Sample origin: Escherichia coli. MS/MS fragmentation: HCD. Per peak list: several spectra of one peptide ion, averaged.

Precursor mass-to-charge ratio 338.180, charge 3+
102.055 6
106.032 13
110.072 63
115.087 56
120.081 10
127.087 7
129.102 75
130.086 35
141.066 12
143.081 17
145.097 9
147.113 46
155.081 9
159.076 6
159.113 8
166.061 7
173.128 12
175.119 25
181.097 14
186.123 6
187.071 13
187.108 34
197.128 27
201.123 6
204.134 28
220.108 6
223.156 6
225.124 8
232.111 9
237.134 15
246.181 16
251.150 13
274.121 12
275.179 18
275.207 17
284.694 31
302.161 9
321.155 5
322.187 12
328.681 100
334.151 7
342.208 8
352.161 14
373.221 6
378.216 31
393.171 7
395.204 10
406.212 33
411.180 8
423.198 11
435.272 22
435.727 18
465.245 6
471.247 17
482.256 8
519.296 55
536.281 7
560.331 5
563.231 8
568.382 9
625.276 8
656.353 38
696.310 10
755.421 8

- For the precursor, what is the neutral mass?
  1011.518 Da, which is the difference m/z − 1.00728 multiplied by 3.

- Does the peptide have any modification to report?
  Yes, this peptide has carbamidomethylation on C7.

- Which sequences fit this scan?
  * AADVHLC[+57.0215]VK [almost certain]

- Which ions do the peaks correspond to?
  110.072  immonium H
115.087  a2
129.102  y1-H2O
130.086  y1-NH3
143.081  b2
147.113  y1
159.076  internal-AD-CO
187.071  internal-AD
223.156  internal-HL-CO
237.134  internal-VH
246.181  y2
251.150  internal-HL
274.121  internal-LC[+57.0215]
328.681  y5 2+
352.161  internal-DVH
378.216  y6 2+
406.212  y3
411.180  internal-HLC[+57.0215]
423.198  internal-ADVH
435.727  y7 2+
465.245  internal-DVHL
471.247  y8 2+
519.296  y4
656.353  y5
755.421  y6

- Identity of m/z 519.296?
  Ion y4 is the peak at m/z 519.296: the last 4 residues (LCVK), charge 1+.

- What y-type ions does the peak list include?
  y1, y2, y3, y4, y5, y6, y7 and y8.